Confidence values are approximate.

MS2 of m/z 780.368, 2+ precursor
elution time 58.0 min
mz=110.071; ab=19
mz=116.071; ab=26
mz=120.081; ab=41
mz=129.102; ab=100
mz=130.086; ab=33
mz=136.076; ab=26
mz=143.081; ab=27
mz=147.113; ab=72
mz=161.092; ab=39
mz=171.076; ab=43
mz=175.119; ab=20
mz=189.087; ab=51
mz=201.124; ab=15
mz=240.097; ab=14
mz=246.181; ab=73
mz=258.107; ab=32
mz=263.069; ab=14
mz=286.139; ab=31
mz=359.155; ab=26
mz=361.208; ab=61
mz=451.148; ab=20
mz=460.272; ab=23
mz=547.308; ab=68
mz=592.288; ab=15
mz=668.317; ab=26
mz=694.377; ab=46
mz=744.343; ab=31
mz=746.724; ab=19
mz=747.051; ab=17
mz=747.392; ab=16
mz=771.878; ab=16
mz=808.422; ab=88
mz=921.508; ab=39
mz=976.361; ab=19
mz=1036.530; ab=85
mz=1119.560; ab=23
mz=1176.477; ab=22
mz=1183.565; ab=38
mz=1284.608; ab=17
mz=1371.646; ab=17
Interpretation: STSTM(+15.99)DLNFSVDVK - confident
PTMs: oxidation on M5 | Chemical formula: C65H106N16O26S | Explained intensity: 76% | Protein match: Uncharacterized protein (A0A7M7IP25) | Neutral mass: 1558.721 Da | Order not fixed by the main ion series: S1-T2
Assignments:
129.102,y1-18
808.422,y7
1036.530,y9
246.181,y2
147.113,y1
547.308,y5
361.208,y3
189.087,b2
694.377,y6
171.076,b2-18
120.081,imm F
921.508,y8
161.092,a2
1183.565,y10
130.086,y1-17
258.107,b3-18
359.155,b4-18
460.272,y4
1119.560,y10-64
451.148,int STM(+15.99)D
1284.608,y11
1371.646,y12
592.288,y10^2
263.069,int M(+15.99)D

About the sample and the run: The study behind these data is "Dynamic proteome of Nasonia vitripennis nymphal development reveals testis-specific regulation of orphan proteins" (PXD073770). This sample is of Nasonia vitripennis origin. Digestion: trypsin. The mass spectrometer was Q Exactive HF.